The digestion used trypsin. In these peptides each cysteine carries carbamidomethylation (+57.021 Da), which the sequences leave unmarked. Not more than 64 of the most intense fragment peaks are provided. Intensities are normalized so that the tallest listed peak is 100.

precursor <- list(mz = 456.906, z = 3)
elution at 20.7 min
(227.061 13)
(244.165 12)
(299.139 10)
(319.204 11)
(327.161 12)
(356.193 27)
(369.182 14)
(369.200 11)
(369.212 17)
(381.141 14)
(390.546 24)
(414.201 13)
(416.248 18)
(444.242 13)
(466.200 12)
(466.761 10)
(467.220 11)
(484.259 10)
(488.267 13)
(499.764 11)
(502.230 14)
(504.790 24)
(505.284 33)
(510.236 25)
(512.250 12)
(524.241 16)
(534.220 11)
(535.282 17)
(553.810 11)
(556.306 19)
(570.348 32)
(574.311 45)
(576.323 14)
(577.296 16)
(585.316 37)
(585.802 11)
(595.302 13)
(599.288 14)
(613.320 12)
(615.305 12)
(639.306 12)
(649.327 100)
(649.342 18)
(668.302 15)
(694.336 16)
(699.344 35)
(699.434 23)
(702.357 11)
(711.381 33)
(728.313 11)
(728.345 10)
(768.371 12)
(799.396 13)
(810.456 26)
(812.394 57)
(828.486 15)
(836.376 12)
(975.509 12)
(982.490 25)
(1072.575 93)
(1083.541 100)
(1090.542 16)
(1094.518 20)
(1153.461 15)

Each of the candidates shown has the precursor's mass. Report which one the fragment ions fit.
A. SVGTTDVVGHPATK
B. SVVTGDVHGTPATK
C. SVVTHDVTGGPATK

B fits best. The b and y ion matches total 2 for A, 9 for B and 5 for C.

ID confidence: 99%
Interpreted peaks: 1083.541 is y11+, 574.311 is y6+, 711.381 is y7+, 356.193 is y7++, 810.456 is y8+, 982.490 is y10+, 556.306 is y6-H2O+, 416.248 is y4+, 369.212 is b4-H2O+, 444.242 is b5+, 319.204 is y3+